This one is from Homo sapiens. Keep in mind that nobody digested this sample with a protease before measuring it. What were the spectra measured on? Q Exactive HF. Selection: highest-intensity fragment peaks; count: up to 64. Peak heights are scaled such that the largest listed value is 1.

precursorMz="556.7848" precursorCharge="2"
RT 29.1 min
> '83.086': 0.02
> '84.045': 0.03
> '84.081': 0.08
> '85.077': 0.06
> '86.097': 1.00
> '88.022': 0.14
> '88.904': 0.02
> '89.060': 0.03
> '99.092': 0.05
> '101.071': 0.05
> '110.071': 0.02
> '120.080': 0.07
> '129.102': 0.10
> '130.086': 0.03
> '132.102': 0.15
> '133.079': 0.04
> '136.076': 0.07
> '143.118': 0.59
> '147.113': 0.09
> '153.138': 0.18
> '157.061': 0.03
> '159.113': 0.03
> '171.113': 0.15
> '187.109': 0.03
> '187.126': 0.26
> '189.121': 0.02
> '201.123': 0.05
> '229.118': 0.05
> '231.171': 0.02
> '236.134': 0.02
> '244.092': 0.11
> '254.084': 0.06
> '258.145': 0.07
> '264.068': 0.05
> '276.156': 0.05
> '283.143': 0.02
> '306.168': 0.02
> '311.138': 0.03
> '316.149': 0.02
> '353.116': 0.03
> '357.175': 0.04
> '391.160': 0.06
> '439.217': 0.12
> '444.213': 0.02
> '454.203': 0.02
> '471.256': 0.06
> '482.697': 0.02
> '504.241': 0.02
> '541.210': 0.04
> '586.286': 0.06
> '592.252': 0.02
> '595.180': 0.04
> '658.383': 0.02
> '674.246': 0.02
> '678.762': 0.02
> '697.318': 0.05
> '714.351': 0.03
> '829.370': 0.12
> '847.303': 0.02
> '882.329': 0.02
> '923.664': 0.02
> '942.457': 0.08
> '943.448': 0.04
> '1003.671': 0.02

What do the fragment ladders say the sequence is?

Precursor m/z 556.7848 at 2+ works out to 1111.555 Da neutral mass.

y series (read from the C-terminus; start 19.018, water plus a proton):
y1 147.113: +128.095 = K
y2 276.156: +129.043 = E
y3 439.217: +163.061 = Y
y4 586.286: +147.069 = F
y5 714.351: +128.065 = Q
y6 829.370: +115.019 = D
y7 942.457: +113.087 = L/I
Gap between the last y ion and the whole peptide (MH+): 170.11 = possibly A + V, or G + L/I

Combined: [gap 170.11]LDQFYEK. These steps give only the mass of each gap. L = Leu or Ile.

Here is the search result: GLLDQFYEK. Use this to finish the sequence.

170.11 Da is GL, whose residues add up to 170.106.
The peptide's calculated mass is 1111.555 Da.

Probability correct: 99%
Annotated peaks:
imm. E-H2O: 84.045
imm. K-NH3: 84.081
imm. L/I: 86.097
imm. Q: 101.071
imm. F: 120.080
y1-H2O: 129.102
y1-NH3: 130.086
imm. Y: 136.076
a2: 143.118
y1: 147.113
b2: 171.113
int LD-CO: 201.123
int LD: 229.118
int DQ: 244.092
y2-H2O: 258.145
y2: 276.156
int FY-CO: 283.143
int FY: 311.138
int LDQ: 357.175
int DQF: 391.160
y3: 439.217
int LDQF: 504.241
y4: 586.286
y5-NH3: 697.318
y5: 714.351
y6: 829.370
y7: 942.457